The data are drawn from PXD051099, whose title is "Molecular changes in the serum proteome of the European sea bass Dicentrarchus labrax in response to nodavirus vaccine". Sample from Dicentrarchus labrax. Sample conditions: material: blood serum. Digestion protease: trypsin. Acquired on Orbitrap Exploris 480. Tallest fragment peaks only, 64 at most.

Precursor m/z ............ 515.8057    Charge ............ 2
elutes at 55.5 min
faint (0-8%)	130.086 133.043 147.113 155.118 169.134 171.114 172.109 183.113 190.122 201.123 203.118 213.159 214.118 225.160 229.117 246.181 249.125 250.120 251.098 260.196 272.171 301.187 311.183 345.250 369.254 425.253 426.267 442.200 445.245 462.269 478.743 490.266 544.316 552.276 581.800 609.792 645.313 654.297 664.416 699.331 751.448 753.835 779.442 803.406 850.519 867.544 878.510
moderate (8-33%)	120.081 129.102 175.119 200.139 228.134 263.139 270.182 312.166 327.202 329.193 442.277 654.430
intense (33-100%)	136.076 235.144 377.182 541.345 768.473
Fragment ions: [(175.119, "y1 +R"), (329.193, "y3 +PG"), (442.277, "y4 +I"), (541.345, "y5 +V"), (654.430, "y6 +I"), (768.473, "y7 +N"), (867.544, "y8 +V"), (263.139, "b2 +YV"), (377.182, "b3 +N"), (490.266, "b4 +I"), (311.183, "y3-H2O"), (312.166, "y3-NH3"), (425.253, "y4-NH3"), (751.448, "y7-NH3"), (850.519, "y8-NH3"), (235.144, "a2"), (462.269, "a4"), (200.139, "NI-CO internal"), (213.159, "IV internal"), (214.118, "VN internal"), (228.134, "NI internal"), (327.202, "VNI internal"), (136.076, "Y immonium")]
Rank 1: YVNIVIPGR [99%]
Molecular formula: C48H79N13O12; Monoisotopic mass: 1029.5971 Da; Mass error: -0.3 ppm; Precursor neutral mass: 1029.597 Da; Order taken from the database: P7-G8